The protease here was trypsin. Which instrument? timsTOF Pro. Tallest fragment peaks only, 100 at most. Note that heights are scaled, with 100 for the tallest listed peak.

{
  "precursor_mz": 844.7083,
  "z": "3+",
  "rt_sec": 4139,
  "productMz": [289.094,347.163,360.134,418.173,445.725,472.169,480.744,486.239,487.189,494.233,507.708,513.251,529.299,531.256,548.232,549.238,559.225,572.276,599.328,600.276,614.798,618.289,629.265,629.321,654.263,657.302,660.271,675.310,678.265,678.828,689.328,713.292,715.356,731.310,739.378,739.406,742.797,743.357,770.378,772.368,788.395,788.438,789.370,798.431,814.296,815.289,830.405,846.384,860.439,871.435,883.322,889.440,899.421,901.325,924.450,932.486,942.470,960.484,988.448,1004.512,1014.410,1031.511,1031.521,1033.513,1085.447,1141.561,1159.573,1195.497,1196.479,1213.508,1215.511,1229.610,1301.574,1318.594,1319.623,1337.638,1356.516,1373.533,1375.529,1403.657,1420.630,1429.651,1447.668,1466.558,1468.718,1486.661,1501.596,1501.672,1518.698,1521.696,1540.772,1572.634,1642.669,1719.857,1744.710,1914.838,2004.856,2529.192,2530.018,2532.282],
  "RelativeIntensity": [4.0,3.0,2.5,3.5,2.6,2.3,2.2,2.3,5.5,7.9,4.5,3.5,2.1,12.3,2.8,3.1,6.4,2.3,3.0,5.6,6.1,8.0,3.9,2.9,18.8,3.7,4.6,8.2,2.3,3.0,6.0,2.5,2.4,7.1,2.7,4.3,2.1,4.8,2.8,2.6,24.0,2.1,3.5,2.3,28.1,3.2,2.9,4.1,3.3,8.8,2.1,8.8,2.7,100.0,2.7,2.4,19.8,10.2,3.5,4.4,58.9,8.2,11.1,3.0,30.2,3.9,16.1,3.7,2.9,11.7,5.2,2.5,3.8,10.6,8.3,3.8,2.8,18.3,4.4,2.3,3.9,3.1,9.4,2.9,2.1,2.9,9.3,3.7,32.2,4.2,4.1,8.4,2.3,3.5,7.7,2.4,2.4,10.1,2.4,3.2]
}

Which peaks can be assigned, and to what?
347.16 -> y3 | 494.23 -> y4 | 654.26 -> y5 | 814.30 -> y6 | 901.33 -> y7 | 1014.41 -> y8 | 507.71 -> y8^2 | 1085.45 -> y9 | 1213.51 -> y10 | 1373.53 -> y11 | 1501.60 -> y12 | 1572.63 -> y13 | 1744.71 -> y15 | 1914.84 -> y17 | 418.17 -> b4 | 531.26 -> b5 | 618.29 -> b6 | 675.31 -> b7 | 788.40 -> b8 | 889.44 -> b9 | 960.48 -> b10 | 1031.52 -> b11 | 1159.57 -> b12 | 1447.67 -> b14 | 1518.70 -> b15 | 883.32 -> y7-H2O | 1195.50 -> y10-H2O | 1196.48 -> y10-NH3 | 1356.52 -> y11-NH3 | 678.27 -> y11-H2O^2 | 513.25 -> b5-H2O | 600.28 -> b6-H2O | 657.30 -> b7-H2O | 770.38 -> b8-H2O | 871.44 -> b9-H2O | 942.47 -> b10-H2O | 1141.56 -> b12-H2O | 1429.65 -> b14-H2O | 1501.67 -> b15-NH3 | 932.49 -> a10 | 289.09 -> int. QC(+57.02) | 360.13 -> int. AQC(+57.02)

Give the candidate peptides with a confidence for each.
VTC(+57.02)GLSGITAAQC(+57.02)QAISC(+57.02)C(+57.02)FDGR
Certainty: very strong, 99%

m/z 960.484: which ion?
The peak at m/z 960.484 is b10: the first 10 residues (VTCGLSGITA), charge 1+.

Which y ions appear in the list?
y3, y4, y5, y6, y7, y8, y9, y10, y11, y12, y13, y15 and y17.

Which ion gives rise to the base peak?
m/z 901.325 = y7; the last 7 residues (SCCFDGR), charge 1+.

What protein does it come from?
Zona pellucida sperm-binding protein 4 (LOC115197286, A0A673W593, Salmo trutta), residues 189 to 211.